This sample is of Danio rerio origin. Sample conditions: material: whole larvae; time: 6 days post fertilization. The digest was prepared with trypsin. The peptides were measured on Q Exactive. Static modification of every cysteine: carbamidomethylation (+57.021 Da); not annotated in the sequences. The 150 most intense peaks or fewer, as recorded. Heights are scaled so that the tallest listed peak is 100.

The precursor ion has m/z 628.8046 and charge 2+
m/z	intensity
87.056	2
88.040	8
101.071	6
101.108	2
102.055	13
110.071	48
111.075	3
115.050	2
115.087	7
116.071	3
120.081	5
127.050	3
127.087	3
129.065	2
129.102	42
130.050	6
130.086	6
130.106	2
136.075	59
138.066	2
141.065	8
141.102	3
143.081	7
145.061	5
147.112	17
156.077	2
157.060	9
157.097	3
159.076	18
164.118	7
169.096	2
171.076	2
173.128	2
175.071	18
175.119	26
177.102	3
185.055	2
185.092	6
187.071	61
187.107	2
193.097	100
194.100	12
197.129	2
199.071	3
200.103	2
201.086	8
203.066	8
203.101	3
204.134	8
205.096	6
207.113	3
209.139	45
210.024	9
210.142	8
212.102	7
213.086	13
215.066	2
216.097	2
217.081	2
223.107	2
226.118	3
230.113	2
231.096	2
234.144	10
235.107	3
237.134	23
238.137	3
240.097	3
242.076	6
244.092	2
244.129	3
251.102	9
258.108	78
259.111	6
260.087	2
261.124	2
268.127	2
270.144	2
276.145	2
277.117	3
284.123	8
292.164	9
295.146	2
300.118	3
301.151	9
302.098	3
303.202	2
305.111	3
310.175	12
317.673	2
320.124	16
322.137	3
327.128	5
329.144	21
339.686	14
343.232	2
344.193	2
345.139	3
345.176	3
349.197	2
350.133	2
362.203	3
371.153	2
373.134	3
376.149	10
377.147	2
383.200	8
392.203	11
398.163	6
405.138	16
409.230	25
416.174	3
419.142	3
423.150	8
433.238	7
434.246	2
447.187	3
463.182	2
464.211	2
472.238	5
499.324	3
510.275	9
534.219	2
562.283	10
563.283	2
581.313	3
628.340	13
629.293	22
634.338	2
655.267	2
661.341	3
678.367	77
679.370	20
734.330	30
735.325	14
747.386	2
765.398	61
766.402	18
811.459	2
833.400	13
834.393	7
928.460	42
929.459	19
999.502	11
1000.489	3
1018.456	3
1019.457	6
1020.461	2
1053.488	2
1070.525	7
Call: GEAAYSPATPHR
Certainty: confident
Close rivals: nothing close
PTMs: none | Molecular formula: C54H81N17O18 | Matched intensity: 49% | Bond coverage: 9 of 11 | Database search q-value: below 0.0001 | Neutral mass: 1255.595 Da | Residues whose order the peaks leave open: G1-E2, P10-H11
Assignments: [(175.119, "y1"), (409.230, "y3"), (510.275, "y4"), (581.313, "y5"), (678.367, "y6"), (339.686, "y6++"), (765.398, "y7"), (383.200, "y7++"), (928.460, "y8"), (999.502, "y9"), (1070.525, "y10"), (187.071, "b2"), (258.108, "b3"), (329.144, "b4"), (392.203, "y3-NH3"), (661.341, "y6-NH3"), (747.386, "y7-H2O"), (240.097, "b3-H2O"), (159.076, "a2"), (230.113, "a3"), (301.151, "a4"), (115.087, "AA-CO internal"), (141.102, "PA-CO internal"), (143.081, "AA internal"), (157.097, "SP-CO internal"), (169.096, "PA internal"), (185.092, "SP internal"), (201.086, "EA internal"), (207.113, "AY-CO internal"), (223.107, "YS-CO internal"), (235.107, "AY internal"), (251.102, "YS internal"), (270.144, "PAT internal"), (322.137, "AYS internal"), (102.055, "imm. E"), (110.071, "imm. H"), (136.075, "imm. Y"), (111.075, "imm. H iso1"), (259.111, "b3 iso1"), (679.370, "y6 iso1"), (766.402, "y7 iso1"), (929.459, "y8 iso1")]